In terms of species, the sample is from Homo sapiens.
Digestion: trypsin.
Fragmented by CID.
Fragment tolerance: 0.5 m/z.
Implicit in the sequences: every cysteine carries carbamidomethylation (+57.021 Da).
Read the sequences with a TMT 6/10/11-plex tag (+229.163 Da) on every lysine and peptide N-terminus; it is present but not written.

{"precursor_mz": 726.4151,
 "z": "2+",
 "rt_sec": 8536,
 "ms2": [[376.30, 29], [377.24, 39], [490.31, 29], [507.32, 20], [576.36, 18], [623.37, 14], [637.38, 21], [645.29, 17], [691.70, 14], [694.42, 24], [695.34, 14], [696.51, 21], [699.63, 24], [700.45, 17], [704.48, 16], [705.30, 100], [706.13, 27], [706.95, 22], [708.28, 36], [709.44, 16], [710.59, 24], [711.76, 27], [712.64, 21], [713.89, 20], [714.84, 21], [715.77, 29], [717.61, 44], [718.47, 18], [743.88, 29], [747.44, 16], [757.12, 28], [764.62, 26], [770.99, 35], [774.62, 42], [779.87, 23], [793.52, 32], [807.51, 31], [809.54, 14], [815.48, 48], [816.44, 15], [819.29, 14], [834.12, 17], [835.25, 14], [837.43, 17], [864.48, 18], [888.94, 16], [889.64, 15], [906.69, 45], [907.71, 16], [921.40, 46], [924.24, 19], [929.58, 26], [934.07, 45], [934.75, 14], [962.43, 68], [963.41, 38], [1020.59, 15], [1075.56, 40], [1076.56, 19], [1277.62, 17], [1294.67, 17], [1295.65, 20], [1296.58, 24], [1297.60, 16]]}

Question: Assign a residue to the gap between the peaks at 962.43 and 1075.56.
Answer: A difference of 113.13 is observed; it matches leucine or isoleucine (L/I), residue mass 113.08.

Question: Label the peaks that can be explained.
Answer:
  645.29 y5
  815.48 y7
  962.43 y8
  1075.56 y9
  377.24 b1
  490.31 b2
  637.38 b3
  694.42 b4
  807.51 b5
  906.69 b6
  1020.59 b7
  1277.62 b9
  717.61 precursor-H2O++
  695.34 b4 M+1
  816.44 y7 M+1
  907.71 b6 M+1
  963.41 y8 M+1
  1076.56 y9 M+1

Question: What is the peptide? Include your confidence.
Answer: FLFGLVNQER
Confidence in the match: 0.99

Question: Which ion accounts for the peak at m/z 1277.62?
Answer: m/z 1277.62 is assigned as b9, that is, the first 9 residues (FLFGLVNQE), charge 1+.

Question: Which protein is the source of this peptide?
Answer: NACHT, LRR and PYD domains-containing protein 3 (NLRP3, Q96P20), residues 579 to 588.

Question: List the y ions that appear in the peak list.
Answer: y5, y7, y8 and y9.